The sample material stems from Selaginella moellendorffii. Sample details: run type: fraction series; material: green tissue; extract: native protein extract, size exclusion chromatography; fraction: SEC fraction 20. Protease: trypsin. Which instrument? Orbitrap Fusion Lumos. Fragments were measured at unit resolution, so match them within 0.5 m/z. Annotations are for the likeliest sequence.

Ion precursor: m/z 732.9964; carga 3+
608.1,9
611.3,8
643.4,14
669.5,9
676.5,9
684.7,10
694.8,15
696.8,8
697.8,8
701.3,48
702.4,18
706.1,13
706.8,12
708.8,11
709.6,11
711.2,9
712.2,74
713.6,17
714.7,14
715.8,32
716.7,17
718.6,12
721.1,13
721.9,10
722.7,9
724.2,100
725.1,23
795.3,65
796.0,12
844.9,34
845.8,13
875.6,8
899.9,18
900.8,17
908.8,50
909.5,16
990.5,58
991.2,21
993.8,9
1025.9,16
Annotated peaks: 694.8 -> y11²⁺; 795.3 -> y13²⁺ +LS; 844.9 -> y14²⁺ +V; 908.8 -> y15²⁺ +Q
Best match: M(ox)AYQVLSEEHGQTEEHHR
Probability: 0.90
Molecular formula: C91H137N29O33S | Matched intensity: 19% | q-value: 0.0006